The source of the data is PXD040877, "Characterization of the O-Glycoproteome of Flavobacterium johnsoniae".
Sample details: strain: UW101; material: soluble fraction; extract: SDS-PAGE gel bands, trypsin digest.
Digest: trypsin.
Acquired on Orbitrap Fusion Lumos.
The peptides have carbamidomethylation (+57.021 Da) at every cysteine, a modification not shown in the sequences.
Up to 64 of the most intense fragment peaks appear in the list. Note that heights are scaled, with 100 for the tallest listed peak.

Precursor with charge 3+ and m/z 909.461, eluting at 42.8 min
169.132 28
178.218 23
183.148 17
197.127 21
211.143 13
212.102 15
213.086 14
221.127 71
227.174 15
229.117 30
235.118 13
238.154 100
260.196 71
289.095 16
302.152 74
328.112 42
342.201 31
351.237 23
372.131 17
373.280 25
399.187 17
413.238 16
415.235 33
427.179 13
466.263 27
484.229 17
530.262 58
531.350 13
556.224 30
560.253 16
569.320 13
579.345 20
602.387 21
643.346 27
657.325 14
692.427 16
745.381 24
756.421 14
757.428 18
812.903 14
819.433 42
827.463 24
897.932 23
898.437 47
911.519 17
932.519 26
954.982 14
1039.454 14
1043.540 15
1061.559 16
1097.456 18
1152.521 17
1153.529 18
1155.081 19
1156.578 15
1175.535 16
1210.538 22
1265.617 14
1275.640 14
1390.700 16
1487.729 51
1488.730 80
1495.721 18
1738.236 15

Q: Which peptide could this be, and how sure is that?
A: [+42.0106]-MKLDILAFGAHPDDVELGCAGTILK, 98%

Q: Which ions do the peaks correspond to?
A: 260.20 y2+; 373.28 y3+; 531.35 y5+; 602.39 y6+; 819.43 y8+; 932.52 y9+; 1061.56 y10+; 1275.64 y12+; 1390.70 y13+; 1487.73 y14+; 812.90 y15++; 1156.58 y22++; 302.15 b2+; 415.24 b3+; 530.26 b4+; 643.35 b5+; 756.42 b6+; 827.46 b7+; 897.93 b16++; 745.38 y7-NH3+; 1043.54 y10-H2O+; 289.10 internal GCA; 328.11 internal PDD; 342.20 internal LDI; 413.24 internal DILA; 427.18 internal PDDV; 556.22 internal PDDVE; 898.44 b16++ 13C; 1488.73 y14+ 13C

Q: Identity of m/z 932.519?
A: Assignment for m/z 932.519: y9+, i.e. the last 9 residues (LGCAGTILK), charge 1+.

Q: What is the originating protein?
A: Candidate deacetylase Carbohydrate esterase family 14 (Fjoh_4717, A5FAR1), residues 1 to 25.